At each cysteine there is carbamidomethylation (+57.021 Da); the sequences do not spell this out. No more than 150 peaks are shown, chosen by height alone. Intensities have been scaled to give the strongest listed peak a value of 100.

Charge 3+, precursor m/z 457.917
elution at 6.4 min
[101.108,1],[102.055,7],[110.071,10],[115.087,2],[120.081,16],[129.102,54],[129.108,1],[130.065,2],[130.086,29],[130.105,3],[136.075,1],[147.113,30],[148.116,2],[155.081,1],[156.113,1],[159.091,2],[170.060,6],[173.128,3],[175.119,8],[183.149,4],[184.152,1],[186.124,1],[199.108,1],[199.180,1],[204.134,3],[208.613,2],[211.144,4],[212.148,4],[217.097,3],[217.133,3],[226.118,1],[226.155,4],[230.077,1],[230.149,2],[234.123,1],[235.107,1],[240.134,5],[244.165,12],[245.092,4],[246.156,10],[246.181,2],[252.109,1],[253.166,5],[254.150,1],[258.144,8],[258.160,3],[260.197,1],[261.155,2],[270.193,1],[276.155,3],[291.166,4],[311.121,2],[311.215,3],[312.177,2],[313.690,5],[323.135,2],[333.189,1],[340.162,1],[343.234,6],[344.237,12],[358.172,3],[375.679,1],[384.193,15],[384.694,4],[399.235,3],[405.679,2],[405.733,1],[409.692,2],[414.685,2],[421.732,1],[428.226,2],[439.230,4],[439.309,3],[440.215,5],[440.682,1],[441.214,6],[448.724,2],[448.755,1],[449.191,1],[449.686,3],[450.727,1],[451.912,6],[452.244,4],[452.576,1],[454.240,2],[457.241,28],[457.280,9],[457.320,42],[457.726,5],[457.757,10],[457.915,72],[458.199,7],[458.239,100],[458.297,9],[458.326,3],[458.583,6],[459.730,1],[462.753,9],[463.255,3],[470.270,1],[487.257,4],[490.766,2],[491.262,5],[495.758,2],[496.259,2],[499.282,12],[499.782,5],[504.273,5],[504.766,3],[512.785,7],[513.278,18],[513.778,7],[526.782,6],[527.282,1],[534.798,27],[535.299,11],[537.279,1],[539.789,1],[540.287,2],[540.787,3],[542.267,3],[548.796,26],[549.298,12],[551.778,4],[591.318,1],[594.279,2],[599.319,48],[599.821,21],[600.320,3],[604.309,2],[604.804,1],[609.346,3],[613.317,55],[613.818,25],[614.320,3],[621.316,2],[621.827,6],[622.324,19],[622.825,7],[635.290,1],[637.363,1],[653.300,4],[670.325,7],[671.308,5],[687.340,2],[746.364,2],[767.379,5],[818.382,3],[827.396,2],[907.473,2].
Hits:
  LREARPSNTAEK | 0.99
Chemical formula: C56H98N20O20; Explained intensity: 39%; Bonds covered: 9 of 11; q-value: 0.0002; Protein match: Rho guanine nucleotide exchange factor 11 (ARHGEF11, O15085); Taxon: Homo sapiens; Measured neutral mass: 1370.729 Da
Peaks accounted for: 101.108 = Imm-K, 102.055 = Imm-E, 129.102 = y1-H2O, 130.086 = y1-NH3, 147.113 = y1, 148.116 = y1 M+1, 253.166 = b2-NH3, 258.144 = y2-H2O, 270.193 = b2, 276.155 = y2, 313.690 = b5(2+), 399.235 = b3, 405.733 = b7(2+), 451.912 = precursor-H2O(3+), 452.244 = precursor-H2O(3+) M+1, 452.576 = precursor-H2O(3+) M+2, 454.240 = b8-NH3(2+), 457.915 = precursor(3+), 462.753 = b8(2+), 463.255 = b8(2+) M+1, 470.270 = b4, 487.257 = y9(2+), 504.273 = b9-H2O(2+), 504.766 = b9-NH3(2+), 513.278 = b9(2+), 513.778 = b9(2+) M+1, 539.789 = b10-H2O(2+), 540.287 = b10-NH3(2+), 540.787 = b10-NH3(2+) M+1, 548.796 = b10(2+), 549.298 = b10(2+) M+1, 551.778 = y10(2+), 604.309 = b11-H2O(2+), 609.346 = b5-NH3, 613.317 = b11(2+), 613.818 = b11(2+) M+1, 614.320 = b11(2+) M+2, 621.316 = y11-NH3(2+), 746.364 = y7, 907.473 = b8-NH3

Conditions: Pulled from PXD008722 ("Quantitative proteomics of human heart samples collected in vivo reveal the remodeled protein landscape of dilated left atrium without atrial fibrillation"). The specimen is from Homo sapiens. The proteins underwent trypsin digestion. Instrument: Q Exactive, HCD.